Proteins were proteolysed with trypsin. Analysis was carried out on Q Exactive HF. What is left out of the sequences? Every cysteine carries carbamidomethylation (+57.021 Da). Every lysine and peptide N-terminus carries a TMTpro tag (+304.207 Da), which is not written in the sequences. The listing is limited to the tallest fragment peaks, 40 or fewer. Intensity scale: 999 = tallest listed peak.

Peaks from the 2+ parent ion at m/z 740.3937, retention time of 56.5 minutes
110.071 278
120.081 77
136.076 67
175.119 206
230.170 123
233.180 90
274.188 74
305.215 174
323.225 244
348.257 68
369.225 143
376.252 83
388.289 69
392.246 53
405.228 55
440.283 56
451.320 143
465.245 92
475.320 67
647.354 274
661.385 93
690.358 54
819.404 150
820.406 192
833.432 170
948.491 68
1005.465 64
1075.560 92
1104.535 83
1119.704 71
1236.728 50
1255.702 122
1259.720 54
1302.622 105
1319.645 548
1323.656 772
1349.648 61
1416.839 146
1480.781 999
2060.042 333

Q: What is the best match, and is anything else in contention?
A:
1. AVADGDLEMVR	confident, 99%

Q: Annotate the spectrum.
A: y1 175.119, y2 274.188, tag ion 305.215, a1 348.257, b1 376.252, y3 405.228, b2 475.320, y5 647.354, b4 661.385, y7 819.404, b6 833.432, y9 1005.465, b8 1075.560, y10 1104.535